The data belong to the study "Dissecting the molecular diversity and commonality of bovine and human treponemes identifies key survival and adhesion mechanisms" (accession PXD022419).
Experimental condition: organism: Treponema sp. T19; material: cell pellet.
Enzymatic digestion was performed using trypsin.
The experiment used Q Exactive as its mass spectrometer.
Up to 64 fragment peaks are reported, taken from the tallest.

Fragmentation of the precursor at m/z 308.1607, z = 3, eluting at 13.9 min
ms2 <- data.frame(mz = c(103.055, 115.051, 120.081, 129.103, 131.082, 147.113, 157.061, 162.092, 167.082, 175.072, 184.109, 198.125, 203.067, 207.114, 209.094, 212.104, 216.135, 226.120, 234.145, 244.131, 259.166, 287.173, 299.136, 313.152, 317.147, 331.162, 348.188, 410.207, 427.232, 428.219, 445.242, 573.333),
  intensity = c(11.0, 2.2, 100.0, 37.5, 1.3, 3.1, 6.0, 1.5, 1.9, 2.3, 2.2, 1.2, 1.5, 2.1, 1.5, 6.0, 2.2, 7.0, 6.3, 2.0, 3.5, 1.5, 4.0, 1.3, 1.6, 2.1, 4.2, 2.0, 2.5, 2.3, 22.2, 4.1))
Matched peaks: 120.081 F immonium | 129.103 y1-H2O | 445.242 y4 | 234.145 y2 | 212.104 int(PN) | 348.188 y3 | 573.333 y5 | 299.136 int(PNS) | 147.113 y1 | 427.232 y4-H2O | 175.072 int(SD-CO) | 428.219 y4-NH3 | 216.135 y2-H2O | 184.109 int(PN-CO) | 331.162 y3-NH3 | 207.114 a2 | 244.131 int(DK) | 287.173 y5^2 | 203.067 int(SD)
Proposed sequence: FSDKPNSK - 99%
PTMs: none
Theoretical neutral mass: 921.4556 Da
Cleavages seen: 5 of 7
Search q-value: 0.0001
Protein match: Sulfatase-modifying factor enzyme-like domain-containing protein (HMPREF9195_00702, A0AA87NV59)
Residues: 320-327
Measured neutral mass: 921.460 Da